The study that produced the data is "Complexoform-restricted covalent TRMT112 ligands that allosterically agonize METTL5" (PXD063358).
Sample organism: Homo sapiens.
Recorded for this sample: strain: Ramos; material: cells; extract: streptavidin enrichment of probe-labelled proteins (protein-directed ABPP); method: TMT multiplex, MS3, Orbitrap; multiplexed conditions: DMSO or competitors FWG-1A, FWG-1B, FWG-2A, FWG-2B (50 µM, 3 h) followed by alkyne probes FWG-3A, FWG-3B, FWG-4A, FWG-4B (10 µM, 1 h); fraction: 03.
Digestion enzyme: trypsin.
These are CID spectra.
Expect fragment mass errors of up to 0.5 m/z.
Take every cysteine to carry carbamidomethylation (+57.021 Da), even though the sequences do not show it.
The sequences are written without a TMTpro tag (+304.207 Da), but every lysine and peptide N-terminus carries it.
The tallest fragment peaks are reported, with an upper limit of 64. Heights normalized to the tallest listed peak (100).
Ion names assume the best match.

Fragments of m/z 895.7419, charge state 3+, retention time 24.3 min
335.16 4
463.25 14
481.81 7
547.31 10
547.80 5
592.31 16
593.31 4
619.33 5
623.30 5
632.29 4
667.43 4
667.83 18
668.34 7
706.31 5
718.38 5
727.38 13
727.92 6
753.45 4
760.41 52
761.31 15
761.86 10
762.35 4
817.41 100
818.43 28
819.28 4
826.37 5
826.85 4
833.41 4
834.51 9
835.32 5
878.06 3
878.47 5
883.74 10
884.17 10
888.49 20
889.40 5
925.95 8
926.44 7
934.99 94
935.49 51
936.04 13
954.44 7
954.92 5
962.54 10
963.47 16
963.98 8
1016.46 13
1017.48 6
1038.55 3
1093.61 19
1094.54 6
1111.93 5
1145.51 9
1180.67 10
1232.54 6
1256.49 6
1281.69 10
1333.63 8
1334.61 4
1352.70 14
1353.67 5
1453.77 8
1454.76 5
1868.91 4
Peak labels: y2 at 335.16 | y3 at 463.25 | b6++ at 481.81 | b7++ at 547.31 | y4 at 592.31 | y4 iso1 at 593.31 | b3 at 619.33 | y12++ at 667.43 | b4 at 706.31 | b11-H2O++ at 718.38 | b11++ at 727.38 | y14++ at 753.45 | y6 at 760.41 | y6 iso1 at 761.31 | b12-H2O++ at 761.86 | y7 at 817.41 | y7 iso1 at 818.43 | b13-H2O++ at 826.37 | b5 at 834.51 | b5 iso1 at 835.32 | y8 at 888.49 | y8 iso1 at 889.40 | b15-H2O++ at 925.95 | b15++ at 934.99 | b16-H2O++ at 954.44 | b6 at 962.54 | b16++ at 963.47 | y9 at 1016.46 | y9 iso1 at 1017.48 | b18-H2O++ at 1038.55 | b7 at 1093.61 | b7 iso1 at 1094.54 | y10 at 1145.51 | b8 at 1180.67 | y11 at 1232.54 | b9 at 1281.69 | y12 at 1333.63 | b10 at 1352.70 | b10 iso1 at 1353.67 | b11 at 1453.77 | b11 iso1 at 1454.76 | b15 at 1868.91
Interpretation: GQESQQMSTATSEQAGPAEQCR
Estimated confidence: 99%
Monoisotopic mass: 2684.2091 Da; Precursor mass error: -1.9 ppm; Share of listed intensity explained: 76%; Cleavages seen: 17 of 21; Measured neutral mass: 2684.204 Da; Residues the ladder does not order: G1-E3, P17-A18, C21-R22